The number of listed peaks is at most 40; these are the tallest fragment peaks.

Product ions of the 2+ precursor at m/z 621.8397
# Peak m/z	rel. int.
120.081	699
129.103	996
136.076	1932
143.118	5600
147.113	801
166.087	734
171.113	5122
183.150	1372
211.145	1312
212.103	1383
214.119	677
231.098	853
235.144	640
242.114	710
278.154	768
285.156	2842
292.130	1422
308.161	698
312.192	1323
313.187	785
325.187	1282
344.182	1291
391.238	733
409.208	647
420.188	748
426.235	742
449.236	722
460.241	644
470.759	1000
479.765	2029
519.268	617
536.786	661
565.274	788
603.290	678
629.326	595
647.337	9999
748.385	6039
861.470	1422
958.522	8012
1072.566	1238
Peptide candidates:
1) AVNPLTPTSQSK	firm
Modifications: none
Calculated monoisotopic mass: 1241.6616 Da
Mass error: +2.6 ppm
Backbone bonds with an ion: 7 of 11
Protein: YqaE/Pmp3 family membrane protein (JBJ86_11570, A0AAN5PKW7)
Taxon: Legionella pneumophila
Residues whose order the peaks leave open: A1-V2, P7-T8, S9-S11
Assigned peaks: {"129.103": "y1-18", "143.118": "a2", "147.113": "y1", "171.113": "b2", "183.150": "int. PL-28", "211.145": "int. PL", "212.103": "int. NP", "214.119": "int. VN", "285.156": "b3", "312.192": "int. PLT", "325.187": "int. NPL", "426.235": "int. NPLT", "449.236": "y4", "470.759": "y9-18^2", "479.765": "y9^2", "536.786": "y10^2", "629.326": "y6-18", "647.337": "y6", "748.385": "y7", "861.470": "y8", "958.522": "y9", "1072.566": "y10"}

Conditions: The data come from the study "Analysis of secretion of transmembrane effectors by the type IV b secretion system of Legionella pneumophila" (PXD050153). The sample was sourced from Legionella pneumophila. The digest was prepared with trypsin. Spectra were recorded on Q Exactive using HCD fragmentation.